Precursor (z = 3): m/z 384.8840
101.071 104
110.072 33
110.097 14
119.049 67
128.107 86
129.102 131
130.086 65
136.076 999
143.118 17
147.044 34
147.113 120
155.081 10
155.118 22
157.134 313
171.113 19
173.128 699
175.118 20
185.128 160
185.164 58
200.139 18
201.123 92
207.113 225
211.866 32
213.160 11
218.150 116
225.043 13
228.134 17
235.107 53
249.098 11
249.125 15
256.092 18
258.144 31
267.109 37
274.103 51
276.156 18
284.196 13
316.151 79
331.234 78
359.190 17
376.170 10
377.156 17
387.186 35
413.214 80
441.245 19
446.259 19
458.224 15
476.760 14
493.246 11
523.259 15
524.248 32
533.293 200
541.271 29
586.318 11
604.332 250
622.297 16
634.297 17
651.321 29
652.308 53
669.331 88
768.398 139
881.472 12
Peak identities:
147.113 → y1 +K
276.156 → y2 +E
413.214 → y3 +H
207.113 → y3^2+
541.271 → y4 +Q
669.331 → y5 +Q
768.398 → y6 +V
441.245 → y7^2+ +L
476.760 → y8^2+ +A
201.123 → b2 +TV
129.102 → y1-H2O
130.086 → y1-NH3
258.144 → y2-H2O
523.259 → y4-H2O
524.248 → y4-NH3
651.321 → y5-H2O
652.308 → y5-NH3
173.128 → a2
284.196 → internal VAL
101.071 → imm(Q)
110.072 → imm(H)
Best match: TVALVQQHEK
ID confidence: near certain, 99%
Monoisotopic mass: 1151.6299 Da
Precursor mass error: +0.3 ppm
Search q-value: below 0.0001
Protein match: UPF0342 protein YheA (yheA, O07542)
Residues: 73-82
Species: Bacillus subtilis
Order not shown by the fragments: T1-V2

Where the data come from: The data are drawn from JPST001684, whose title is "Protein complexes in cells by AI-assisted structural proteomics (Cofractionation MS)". Sample species: Bacillus subtilis subsp. subtilis str. 168. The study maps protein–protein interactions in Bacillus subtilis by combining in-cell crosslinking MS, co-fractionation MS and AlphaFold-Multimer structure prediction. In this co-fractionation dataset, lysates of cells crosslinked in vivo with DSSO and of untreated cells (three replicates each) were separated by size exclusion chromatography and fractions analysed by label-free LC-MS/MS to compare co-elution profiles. Experimental condition: strain: 168. Proteins were cut into peptides with trypsin. Acquisition was done on Q Exactive.